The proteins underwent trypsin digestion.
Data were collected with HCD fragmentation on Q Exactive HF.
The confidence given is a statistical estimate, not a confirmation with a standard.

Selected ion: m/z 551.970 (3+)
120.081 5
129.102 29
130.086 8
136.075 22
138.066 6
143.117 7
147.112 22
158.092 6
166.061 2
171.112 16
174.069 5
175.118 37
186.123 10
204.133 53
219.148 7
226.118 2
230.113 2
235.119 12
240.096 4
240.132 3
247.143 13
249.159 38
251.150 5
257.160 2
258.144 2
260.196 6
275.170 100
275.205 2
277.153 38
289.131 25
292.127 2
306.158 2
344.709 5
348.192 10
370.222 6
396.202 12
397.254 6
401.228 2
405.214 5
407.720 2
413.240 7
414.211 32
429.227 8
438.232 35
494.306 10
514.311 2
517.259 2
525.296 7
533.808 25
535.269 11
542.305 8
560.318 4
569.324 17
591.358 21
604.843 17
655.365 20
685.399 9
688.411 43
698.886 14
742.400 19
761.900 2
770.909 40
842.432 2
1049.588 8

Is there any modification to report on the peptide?
Negative.

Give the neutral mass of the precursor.
(m/z − 1.00728) × 3 = 1652.888 Da.

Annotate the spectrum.
ion	m/z
y1	175.118
y6	685.399
y9²⁺	533.808
y10²⁺	569.324
y11²⁺	604.843
y12²⁺	655.365
y13²⁺	698.886
y14²⁺	742.400
y15²⁺	770.909
b2	171.112
b3	258.144
b6	517.259
y1-NH3	158.092
y9-NH3	1049.588
y9-NH3²⁺	525.296
y10-H2O²⁺	560.318
y15-H2O²⁺	761.900
b3-H2O	240.132
a2	143.117

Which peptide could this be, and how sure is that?
- LGSSTAAPQRPIATQR [secure]

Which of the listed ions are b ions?
b2, b3 and b6.